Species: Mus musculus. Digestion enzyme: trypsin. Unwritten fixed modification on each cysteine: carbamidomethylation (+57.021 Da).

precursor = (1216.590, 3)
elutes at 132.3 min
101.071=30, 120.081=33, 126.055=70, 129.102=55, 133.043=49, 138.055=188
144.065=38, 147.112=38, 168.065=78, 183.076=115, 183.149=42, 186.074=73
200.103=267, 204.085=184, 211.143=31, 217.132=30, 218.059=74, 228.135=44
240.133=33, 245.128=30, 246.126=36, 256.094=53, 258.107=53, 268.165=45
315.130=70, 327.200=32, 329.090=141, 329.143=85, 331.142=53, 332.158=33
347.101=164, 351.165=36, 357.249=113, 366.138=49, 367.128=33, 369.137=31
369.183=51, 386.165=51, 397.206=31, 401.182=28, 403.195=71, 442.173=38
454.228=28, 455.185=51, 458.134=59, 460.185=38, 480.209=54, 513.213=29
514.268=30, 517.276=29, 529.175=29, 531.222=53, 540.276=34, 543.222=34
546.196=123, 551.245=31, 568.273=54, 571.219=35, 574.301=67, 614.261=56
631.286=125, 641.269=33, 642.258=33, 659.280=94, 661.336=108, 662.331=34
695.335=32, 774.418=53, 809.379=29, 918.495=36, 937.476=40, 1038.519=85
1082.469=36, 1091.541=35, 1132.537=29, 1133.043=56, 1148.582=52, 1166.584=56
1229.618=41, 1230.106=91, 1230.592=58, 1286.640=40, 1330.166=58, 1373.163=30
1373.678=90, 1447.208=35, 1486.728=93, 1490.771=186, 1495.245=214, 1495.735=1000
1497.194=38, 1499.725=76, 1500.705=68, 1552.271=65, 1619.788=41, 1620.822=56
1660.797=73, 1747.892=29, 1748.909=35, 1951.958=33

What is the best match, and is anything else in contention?
AQEGCIPFSSIYNTQGFKEPNIQTYLSGCPIK (almost certain)

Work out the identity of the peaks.
147.11 y1 +K | 357.25 y3 +PI | 517.28 y4 +C | 574.30 y5 +G | 661.34 y6 +S | 774.42 y7 +L | 937.48 y8 +Y | 1038.52 y9 +T | 1166.58 y10 +Q | 1490.77 y13 +PNI | 1619.79 y14 +E | 1747.89 y15 +K | 1951.96 y17 +GF | 1229.62 y21²⁺ | 1373.16 y24²⁺ +SSI | 1495.25 y26²⁺ +PF | 200.10 b2 +AQ | 329.14 b3 +E | 386.17 b4 +G | 546.20 b5 +C | 659.28 b6 +I | 129.10 y1-H2O | 1148.58 y10-H2O | 1486.73 y26-NH3²⁺ | 183.08 b2-NH3 | 369.14 b4-NH3 | 529.18 b5-NH3 | 641.27 b6-H2O | 642.26 b6-NH3 | 631.29 a6 | 315.13 internal-QEG | 329.09 internal-EGC-H2O | 331.14 internal-GCI | 332.16 internal-PFS | 347.10 internal-EGC | 454.23 internal-EPNI | 460.19 internal-EGCI | 695.34 internal-PFSSIY | 101.07 Imm-Q | 120.08 Imm-F | 133.04 Imm-C(cam) | 1748.91 y15 iso1

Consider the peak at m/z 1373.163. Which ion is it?
m/z 1373.163, ion y24²⁺, the last 24 residues (SSIYNTQGFKEPNIQTYLSGCPIK), charge 2+.